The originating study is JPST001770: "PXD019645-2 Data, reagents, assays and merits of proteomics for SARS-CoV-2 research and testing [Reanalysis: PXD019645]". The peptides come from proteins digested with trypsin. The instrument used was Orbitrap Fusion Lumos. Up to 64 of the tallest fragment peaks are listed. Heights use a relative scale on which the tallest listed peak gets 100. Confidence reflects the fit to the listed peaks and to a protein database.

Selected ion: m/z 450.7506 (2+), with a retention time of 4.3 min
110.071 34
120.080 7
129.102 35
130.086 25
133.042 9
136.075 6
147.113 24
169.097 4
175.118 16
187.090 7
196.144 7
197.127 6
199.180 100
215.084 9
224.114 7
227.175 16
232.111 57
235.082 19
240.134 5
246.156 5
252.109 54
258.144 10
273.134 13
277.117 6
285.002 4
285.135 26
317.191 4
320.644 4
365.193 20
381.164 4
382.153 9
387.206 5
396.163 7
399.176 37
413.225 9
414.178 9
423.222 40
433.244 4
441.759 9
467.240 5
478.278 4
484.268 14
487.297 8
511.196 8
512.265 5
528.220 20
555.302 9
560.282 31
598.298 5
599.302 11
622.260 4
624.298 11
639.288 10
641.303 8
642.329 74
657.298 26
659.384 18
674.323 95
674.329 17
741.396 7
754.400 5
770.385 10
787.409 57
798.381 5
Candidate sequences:
#1 LINHFEK - confident
Mods: none
Molecular formula: C42H65N11O11
Calculated monoisotopic mass: 899.4865 Da
Mass error: +0.2 ppm
Matched intensity: 61%
Precursor neutral mass: 899.487 Da
Ion assignments:
110.071	H immonium
120.080	F immonium
129.102	y1-18
130.086	y1-17
147.113	y1
199.180	a2
224.114	internal NH-28
227.175	b2
252.109	internal NH
258.144	y2-18
277.117	internal FE
285.135	internal HF
365.193	internal INH
396.163	internal HFE-18
399.176	internal NHF
414.178	internal HFE
423.222	y3
478.278	b4
528.220	internal NHFE
560.282	y4
657.298	y5-17
674.323	y5
770.385	y6-17
787.409	y6